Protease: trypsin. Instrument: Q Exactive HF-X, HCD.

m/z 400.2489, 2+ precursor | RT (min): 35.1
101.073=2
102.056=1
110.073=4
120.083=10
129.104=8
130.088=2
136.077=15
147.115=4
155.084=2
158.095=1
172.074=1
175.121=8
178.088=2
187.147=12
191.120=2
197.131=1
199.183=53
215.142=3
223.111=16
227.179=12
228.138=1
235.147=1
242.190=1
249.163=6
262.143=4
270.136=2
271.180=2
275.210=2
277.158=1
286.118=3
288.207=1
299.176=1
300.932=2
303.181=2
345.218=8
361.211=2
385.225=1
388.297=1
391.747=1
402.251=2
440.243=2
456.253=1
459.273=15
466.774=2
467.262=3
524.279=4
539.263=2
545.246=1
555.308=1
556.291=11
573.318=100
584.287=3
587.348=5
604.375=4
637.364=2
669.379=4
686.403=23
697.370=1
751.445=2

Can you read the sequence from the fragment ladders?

Precursor m/z 400.2489 at 2+ works out to 798.483 Da neutral mass.

y ladder (C-terminus first), start = water + proton (19.018):
y1 175.121: +156.103 = R
y2 288.207: +113.086 = L/I
y3 402.251: +114.044 = N
y4 459.273: +57.022 = G
y5 573.318: +114.045 = N
y6 686.403: +113.085 = L/I
Subtracting the last y ion from MH+: 113.09 = L/I

Match: LLNGNLR, calculated mass 798.471 Da. Caveat: nothing in these steps tells L from I.

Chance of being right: 99%
Fragment ions: y1 at 175.121, y2 at 288.207, y3 at 402.251, y4 at 459.273, y5 at 573.318, y6 at 686.403, b2 at 227.179, y1-NH3 at 158.095, y2-NH3 at 271.180, y3-NH3 at 385.225, y5-NH3 at 556.291, y6-NH3 at 669.379, a2 at 199.183, NG internal at 172.074, LN internal at 228.138, NGN internal at 286.118